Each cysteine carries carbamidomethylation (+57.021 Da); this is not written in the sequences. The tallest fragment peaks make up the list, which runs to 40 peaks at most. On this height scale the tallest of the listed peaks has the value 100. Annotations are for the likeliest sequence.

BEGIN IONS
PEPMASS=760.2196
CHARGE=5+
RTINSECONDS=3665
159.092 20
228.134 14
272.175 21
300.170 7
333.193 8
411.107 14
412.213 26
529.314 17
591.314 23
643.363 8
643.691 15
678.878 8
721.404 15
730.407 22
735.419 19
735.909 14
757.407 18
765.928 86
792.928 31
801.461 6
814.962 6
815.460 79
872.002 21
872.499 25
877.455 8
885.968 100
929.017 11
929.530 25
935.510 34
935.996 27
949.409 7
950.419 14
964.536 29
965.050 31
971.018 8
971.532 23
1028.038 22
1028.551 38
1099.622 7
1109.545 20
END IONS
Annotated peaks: 159.092 = imm(W), 228.134 = LN internal, 272.175 = a2, 300.170 = b2, 333.193 = y2, 529.314 = y4, 643.363 = b19(3+), 643.691 = b19(3+) iso1, 678.878 = y11(2+), 721.404 = b14-18(2+), 730.407 = b14(2+), 735.419 = y12(2+), 757.407 = b15-17(2+), 765.928 = b15(2+), 792.928 = y13(2+), 815.460 = b16(2+), 872.002 = b17(2+), 872.499 = b17(2+) iso1, 877.455 = y14-17(2+), 885.968 = y14(2+), 929.017 = b18(2+), 935.510 = y15(2+), 964.536 = b19(2+), 971.018 = y16(2+), 971.532 = y8, 1028.038 = y17(2+), 1028.551 = b28(3+), 1099.622 = y9
Likeliest peptide: WIGPEKGVVHLATAAVLNAVWDLWAKQEGKPVWK (90%)
Modifications: none
Monoisotopic mass: 3796.0617 Da
Precursor error: -0.0 ppm
Share of listed intensity explained: 77%
Bond coverage: 16 of 33
Species: Homo sapiens
Observed mass: 3796.062 Da

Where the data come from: organism=Homo sapiens. The protease used was trypsin. The technique used to fragment the peptides was HCD.